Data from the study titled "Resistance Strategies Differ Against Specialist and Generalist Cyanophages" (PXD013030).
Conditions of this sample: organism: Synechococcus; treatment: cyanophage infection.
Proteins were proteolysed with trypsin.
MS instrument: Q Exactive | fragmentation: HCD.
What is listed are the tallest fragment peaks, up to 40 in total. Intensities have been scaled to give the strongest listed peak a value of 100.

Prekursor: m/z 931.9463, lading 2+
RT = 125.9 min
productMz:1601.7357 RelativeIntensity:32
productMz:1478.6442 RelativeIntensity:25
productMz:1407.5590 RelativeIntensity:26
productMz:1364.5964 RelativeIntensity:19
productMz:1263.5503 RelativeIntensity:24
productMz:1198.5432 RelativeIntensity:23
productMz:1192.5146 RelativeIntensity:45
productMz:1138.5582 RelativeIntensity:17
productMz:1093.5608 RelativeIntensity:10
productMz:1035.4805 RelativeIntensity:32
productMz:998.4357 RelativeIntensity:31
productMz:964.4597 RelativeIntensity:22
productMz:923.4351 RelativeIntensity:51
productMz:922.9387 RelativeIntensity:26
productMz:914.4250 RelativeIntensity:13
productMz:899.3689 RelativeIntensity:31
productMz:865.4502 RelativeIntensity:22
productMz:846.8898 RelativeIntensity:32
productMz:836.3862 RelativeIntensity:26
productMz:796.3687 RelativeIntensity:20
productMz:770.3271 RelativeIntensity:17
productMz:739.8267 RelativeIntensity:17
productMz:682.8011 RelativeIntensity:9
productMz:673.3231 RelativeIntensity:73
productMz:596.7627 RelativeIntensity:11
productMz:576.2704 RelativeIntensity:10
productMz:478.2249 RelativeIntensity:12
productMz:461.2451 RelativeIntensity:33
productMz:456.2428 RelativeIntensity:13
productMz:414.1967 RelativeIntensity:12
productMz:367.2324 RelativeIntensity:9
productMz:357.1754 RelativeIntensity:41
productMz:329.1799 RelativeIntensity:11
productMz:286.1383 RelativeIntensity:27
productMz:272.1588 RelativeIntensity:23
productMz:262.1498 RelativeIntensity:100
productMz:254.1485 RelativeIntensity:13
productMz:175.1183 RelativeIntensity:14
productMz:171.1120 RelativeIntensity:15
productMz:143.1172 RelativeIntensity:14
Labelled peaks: 175.1183 [y1 +R]; 262.1498 [y2 +S]; 478.2249 [y4 +TD]; 770.3271 [y6 +YE]; 899.3689 [y7 +E]; 998.4357 [y8 +V]; 1192.5146 [y9 +H(cam)]; 596.7627 [y9++]; 1263.5503 [y10 +A]; 1364.5964 [y11 +T]; 682.8011 [y11++]; 1478.6442 [y12 +N]; 739.8267 [y12++]; 796.3687 [y13++ +I]; 846.8898 [y14++ +T]; 171.1120 [b2 +GI]; 272.1588 [b3 +T]; 865.4502 [b8]; 1093.5608 [b10 +VE]; 1601.7357 [b14]; 254.1485 [b3-H2O]; 367.2324 [b4-H2O]; 143.1172 [a2]; 922.9387 [p-H2O++]; 923.4351 [p-NH3++]; 329.1799 [internal TIN]
Leading candidate: GITINTAH(cam)VEYETDSR
Confidence: 90%
Calculated mass: 1861.8806 Da
Error: -1.4 ppm
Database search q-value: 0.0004
Precursor neutral mass: 1861.878 Da
Stretches of unproven order: G1-I2, Y11-E12, T13-D14